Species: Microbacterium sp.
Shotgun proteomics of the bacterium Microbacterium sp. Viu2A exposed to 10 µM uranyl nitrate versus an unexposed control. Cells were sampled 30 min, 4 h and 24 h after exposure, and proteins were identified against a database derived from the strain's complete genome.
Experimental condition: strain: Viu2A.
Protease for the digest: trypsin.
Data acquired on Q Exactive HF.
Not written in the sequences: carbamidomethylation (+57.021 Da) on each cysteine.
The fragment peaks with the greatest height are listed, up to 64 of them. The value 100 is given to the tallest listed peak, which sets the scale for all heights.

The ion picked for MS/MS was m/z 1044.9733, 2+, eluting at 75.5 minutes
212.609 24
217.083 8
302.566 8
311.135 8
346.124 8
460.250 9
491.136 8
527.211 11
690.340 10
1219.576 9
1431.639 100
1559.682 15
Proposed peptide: LSEEAGAPDLWDDTENAQK
Probability: 90%
Modifications: none; Formula: C88H133N23O36; Calculated mass: 2087.9284 Da; Bond coverage: 5 of 18; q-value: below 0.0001; From protein: Peptide chain release factor 2 (prfB, A0ACD4BA32); Position in protein: 36-54; Precursor neutral mass: 2087.932 Da
Peaks accounted for: 217.08 is int(SE), 346.12 is int(SEE), 460.25 is y4, 690.34 is y6, 1219.58 is y10, 1431.64 is y12, 1559.68 is y14